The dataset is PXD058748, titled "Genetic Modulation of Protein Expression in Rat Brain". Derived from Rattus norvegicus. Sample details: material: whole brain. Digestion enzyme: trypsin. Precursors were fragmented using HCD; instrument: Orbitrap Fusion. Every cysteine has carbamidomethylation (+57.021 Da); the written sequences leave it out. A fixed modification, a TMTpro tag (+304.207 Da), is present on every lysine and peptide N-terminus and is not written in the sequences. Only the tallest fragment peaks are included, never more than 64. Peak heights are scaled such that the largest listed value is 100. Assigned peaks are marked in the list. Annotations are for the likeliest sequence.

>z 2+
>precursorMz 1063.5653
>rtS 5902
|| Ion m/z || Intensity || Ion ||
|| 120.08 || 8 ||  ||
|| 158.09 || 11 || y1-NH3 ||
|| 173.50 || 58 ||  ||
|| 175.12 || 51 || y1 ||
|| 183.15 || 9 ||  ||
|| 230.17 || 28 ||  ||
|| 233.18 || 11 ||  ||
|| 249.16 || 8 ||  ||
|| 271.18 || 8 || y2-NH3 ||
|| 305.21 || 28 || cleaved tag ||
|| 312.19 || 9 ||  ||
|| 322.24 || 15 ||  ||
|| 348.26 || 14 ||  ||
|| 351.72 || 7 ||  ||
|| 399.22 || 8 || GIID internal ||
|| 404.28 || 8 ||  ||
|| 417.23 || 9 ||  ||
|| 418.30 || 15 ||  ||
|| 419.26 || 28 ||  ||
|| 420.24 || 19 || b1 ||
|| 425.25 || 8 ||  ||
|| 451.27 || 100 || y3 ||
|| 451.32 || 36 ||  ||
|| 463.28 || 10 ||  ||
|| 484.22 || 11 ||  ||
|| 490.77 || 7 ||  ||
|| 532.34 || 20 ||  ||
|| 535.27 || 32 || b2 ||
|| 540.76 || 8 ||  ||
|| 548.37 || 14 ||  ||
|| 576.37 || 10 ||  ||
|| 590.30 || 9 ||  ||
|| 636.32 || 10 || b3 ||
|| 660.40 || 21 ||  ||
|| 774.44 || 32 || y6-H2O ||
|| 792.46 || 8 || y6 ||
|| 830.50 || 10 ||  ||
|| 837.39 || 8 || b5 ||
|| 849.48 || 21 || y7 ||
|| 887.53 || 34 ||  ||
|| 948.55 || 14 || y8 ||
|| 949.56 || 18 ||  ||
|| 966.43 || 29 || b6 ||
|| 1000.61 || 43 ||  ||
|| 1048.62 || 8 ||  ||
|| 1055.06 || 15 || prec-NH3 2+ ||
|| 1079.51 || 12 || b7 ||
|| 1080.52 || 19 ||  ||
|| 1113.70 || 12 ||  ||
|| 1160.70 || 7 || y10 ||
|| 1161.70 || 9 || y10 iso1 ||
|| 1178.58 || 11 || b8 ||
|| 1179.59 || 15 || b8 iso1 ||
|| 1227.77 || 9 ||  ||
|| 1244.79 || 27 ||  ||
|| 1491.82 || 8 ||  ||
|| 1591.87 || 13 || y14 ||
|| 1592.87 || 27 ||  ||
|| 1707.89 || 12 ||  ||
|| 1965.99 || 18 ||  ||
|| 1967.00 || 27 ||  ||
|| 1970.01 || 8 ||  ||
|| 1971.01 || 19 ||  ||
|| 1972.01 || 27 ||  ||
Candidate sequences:
1. DDTSNELVVGIIDYIR: 0.99
PTMs: only the fixed ones
Molecular formula: C87[13C]7H153N21[15N]2O32
Precursor error: -3.2 ppm
Matched intensity: 40%
Bond coverage: 11 of 15
Organism: Rattus norvegicus
Residues whose order the peaks leave open: S4-N5, I11-D13, Y14-I15